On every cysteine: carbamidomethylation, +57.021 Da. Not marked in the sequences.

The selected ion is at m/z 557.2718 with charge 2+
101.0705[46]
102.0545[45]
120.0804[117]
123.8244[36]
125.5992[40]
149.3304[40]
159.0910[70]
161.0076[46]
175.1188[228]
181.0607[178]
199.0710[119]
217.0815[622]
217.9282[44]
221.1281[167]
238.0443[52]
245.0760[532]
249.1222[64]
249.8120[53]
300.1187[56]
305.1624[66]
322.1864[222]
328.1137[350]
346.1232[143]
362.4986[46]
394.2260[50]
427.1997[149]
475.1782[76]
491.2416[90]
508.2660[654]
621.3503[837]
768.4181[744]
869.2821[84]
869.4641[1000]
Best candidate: DETFLWFR
Conf.: 99%
Modified residues: none
Molecular formula: C54H72N12O14
Calculated mass: 1112.5291 Da
Precursor mass error: -0.0 ppm
Share of listed intensity explained: 85%
Bonds covered: 6 of 7
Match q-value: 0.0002
Measured neutral mass: 1112.529 Da
Peak identities: 869.46 y6, 621.35 y4, 768.42 y5, 508.27 y3, 217.08 a2, 245.08 b2, 328.11 b3-H2O, 175.12 y1, 322.19 y2, 221.13 TF-CO internal, 346.12 b3, 120.08 imm(F), 491.24 y3-NH3, 475.18 b4-H2O, 159.09 imm(W), 305.16 y2-NH3, 249.12 TF internal, 102.05 imm(E)

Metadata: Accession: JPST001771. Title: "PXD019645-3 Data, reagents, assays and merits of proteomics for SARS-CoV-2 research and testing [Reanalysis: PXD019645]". Sample details: material: cells. The proteins were cleaved with trypsin. Spectra were acquired on Orbitrap Fusion Lumos.